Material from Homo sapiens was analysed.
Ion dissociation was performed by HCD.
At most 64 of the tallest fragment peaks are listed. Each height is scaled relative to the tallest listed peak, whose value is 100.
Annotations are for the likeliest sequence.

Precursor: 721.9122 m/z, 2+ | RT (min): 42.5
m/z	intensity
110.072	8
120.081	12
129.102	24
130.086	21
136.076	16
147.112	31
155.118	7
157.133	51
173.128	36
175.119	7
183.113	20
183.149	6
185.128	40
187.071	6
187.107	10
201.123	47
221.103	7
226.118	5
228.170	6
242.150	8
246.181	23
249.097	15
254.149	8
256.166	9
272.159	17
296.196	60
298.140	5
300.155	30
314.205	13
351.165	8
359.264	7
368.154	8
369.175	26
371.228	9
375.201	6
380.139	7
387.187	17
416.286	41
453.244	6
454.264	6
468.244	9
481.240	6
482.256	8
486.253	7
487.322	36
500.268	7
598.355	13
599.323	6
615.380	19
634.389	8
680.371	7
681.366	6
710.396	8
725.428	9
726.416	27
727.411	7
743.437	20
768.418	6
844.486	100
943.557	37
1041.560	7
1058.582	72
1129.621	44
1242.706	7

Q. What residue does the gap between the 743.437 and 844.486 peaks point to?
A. Gap: 101.049 | Match: threonine (T) | Residue mass: 101.048

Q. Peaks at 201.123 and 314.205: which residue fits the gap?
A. The match is leucine or isoleucine (L/I): gap 113.082, residue mass 113.084.

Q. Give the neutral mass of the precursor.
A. The expression (m/z − 1.00728) × 2 evaluates to 1441.810 Da.

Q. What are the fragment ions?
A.
- 129.10: y1-H2O
- 130.09: y1-NH3
- 147.11: y1
- 157.13: int(LA-CO)
- 173.13: a2
- 183.11: b2-H2O
- 185.13: int(LA)
- 187.07: int(AD)
- 201.12: b2
- 228.17: y2-H2O
- 242.15: int(AGL)
- 246.18: y2
- 254.15: int(SLA-H2O)
- 272.16: int(SLA)
- 296.20: b3-H2O
- 300.16: int(LAD)
- 314.21: b3
- 359.26: y3
- 387.19: int(SLAD)
- 416.29: y4
- 482.26: b5-H2O
- 487.32: y5
- 500.27: b5
- 598.36: y6-NH3
- 615.38: y6
- 726.42: y7-NH3
- 743.44: y7
- 844.49: y8
- 943.56: y9
- 1041.56: y10-NH3
- 1058.58: y10
- 1129.62: y11
- 1242.71: y12

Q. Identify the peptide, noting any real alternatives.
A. LSLADVTQQAGLVK
Probability: 99%

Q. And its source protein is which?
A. Receptor-type tyrosine-protein phosphatase-like N (PTPRN, Q16849), residues 525 to 538.

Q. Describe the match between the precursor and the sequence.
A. m/z calculated: 721.9143. Resulting error: -2.9 ppm.